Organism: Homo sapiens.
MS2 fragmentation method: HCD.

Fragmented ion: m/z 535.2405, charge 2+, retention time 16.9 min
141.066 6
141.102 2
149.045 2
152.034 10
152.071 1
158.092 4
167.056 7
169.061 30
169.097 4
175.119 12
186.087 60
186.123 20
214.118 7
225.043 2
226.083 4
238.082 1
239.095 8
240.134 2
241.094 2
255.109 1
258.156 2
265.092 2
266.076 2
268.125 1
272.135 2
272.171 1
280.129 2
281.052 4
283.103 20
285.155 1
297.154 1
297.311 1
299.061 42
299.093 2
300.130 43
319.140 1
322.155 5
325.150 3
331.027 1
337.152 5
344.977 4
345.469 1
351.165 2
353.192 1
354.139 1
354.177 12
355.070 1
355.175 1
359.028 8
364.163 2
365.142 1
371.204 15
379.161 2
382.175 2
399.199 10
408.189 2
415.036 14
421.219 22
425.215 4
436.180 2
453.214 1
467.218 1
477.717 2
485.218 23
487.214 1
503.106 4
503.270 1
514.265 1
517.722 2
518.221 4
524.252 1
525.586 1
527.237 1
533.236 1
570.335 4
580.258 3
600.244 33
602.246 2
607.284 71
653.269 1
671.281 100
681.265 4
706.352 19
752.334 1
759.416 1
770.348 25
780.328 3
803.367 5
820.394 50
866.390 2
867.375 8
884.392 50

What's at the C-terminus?
R, that is, arginine.

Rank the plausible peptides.
GQNVADYM(ox)R 99%

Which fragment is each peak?
  158.092 a2
  169.061 b2-NH3
  175.119 y1
  186.087 b2
  186.123 NV-CO internal
  214.118 NV internal
  258.156 y2-CH4SO
  272.135 a3
  283.103 b3-NH3
  285.155 NVA internal
  300.130 b3
  322.155 y2
  371.204 a4
  382.175 b4-NH3
  399.199 b4
  421.219 y3-CH4SO
  485.218 y3
  600.244 y4
  607.284 y5-CH4SO
  653.269 y5-H2O
  671.281 y5
  706.352 y6-CH4SO
  752.334 y6-H2O
  770.348 y6
  820.394 y7-CH4SO
  866.390 y7-H2O
  867.375 y7-NH3
  884.392 y7

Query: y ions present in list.
y1, y2, y3, y4, y5, y6 and y7.

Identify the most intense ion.
That's y5 at m/z 671.281, in other words the last 5 residues (ADYMR), charge 1+.